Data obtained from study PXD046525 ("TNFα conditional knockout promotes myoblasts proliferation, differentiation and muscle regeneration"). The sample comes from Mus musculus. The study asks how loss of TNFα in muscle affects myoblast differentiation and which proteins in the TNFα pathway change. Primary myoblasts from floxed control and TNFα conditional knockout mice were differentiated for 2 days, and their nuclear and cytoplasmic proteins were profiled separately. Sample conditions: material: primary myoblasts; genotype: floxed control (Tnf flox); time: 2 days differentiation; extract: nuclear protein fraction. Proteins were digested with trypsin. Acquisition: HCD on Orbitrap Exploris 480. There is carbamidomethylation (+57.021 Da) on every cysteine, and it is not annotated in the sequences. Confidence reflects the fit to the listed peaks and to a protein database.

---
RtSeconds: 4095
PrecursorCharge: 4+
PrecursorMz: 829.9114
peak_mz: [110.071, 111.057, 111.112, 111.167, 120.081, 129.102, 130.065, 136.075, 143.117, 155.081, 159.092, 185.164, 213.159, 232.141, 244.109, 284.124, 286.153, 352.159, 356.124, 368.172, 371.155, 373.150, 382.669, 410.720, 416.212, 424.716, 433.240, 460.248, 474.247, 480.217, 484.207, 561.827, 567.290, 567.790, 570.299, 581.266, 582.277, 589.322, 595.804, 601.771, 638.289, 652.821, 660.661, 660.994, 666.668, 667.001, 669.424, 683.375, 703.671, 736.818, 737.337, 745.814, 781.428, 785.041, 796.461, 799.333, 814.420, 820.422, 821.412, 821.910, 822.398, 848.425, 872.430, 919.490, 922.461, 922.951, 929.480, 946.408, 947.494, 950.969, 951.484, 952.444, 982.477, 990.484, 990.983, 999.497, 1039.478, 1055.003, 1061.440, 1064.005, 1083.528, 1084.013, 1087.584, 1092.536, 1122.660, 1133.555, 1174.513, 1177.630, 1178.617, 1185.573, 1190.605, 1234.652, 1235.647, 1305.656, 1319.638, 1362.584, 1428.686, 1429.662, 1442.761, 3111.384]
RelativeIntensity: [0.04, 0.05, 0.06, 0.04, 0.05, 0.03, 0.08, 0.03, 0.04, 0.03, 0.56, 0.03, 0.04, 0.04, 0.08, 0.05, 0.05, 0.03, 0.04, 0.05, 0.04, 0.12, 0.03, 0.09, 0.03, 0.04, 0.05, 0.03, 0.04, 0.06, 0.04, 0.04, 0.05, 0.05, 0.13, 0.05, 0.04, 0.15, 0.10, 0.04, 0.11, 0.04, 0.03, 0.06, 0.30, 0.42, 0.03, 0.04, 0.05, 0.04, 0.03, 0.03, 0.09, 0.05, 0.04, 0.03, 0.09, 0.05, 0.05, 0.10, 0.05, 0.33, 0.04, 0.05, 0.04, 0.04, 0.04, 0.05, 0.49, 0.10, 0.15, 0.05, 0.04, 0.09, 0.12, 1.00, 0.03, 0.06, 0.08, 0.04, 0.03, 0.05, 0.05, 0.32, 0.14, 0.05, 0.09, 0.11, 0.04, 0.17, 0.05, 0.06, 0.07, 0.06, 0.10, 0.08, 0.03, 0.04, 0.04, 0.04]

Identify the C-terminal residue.
The residue is lysine (K).

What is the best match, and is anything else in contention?
VDHQTGPIVWGEPGTN[Deamidated]GQHAFYQLIHQGTK
ID confidence: 0.95

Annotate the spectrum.
- y4, 433.240
- y5 +H, 570.299
- y6 +I, 683.375
- y7 +L, 796.461
- y9 +YQ, 1087.584
- y10 +F, 1234.652
- y12 +HA, 1442.761
- y14²⁺ +GQ, 814.420
- y16²⁺ +TN[Deamidated], 922.461
- y17²⁺ +G, 950.969
- y18²⁺ +P, 999.497
- y18³⁺, 666.668
- y19²⁺ +E, 1064.005
- y20²⁺ +G, 1092.536
- y21²⁺ +W, 1185.573
- b3 +VDH, 352.159
- b4 +Q, 480.217
- b5 +T, 581.266
- b6 +G, 638.289
- b7²⁺ +P, 368.172
- b8 +I, 848.425
- b8²⁺, 424.716
- b9 +V, 947.494
- b9²⁺, 474.247
- b10 +W, 1133.555
- b10²⁺, 567.290
- b11 +G, 1190.605
- b11²⁺, 595.804
- b12 +E, 1319.638
- y1-H2O, 129.102
- y4-NH3, 416.212
- y18-H2O²⁺, 990.484
- y18-NH3²⁺, 990.983
- y19-H2O²⁺, 1055.003
- y20-H2O²⁺, 1083.528
- y20-NH3²⁺, 1084.013
- b9-H2O, 929.480
- internal GP, 155.081
- internal IV-CO, 185.164
- internal IV, 213.159
- internal WG, 244.109
- internal GEP, 284.124
- internal VW, 286.153
- internal PGTN[Deamidated], 371.155
- internal WGE, 373.150
- imm. H, 110.071
- imm. F, 120.081
- imm. Y, 136.075
- imm. W, 159.092
- b10²⁺+i, 567.790
- y18³⁺+i, 667.001
- y10+i, 1235.647

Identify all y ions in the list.
y4, y5, y6, y7, y9, y10, y12, y14, y16, y17, y18, y19, y20 and y21.

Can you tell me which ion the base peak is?
The signal at m/z 999.497 is annotated y18²⁺: the last 18 residues (PGTNGQHAFYQLIHQGTK), charge 2+.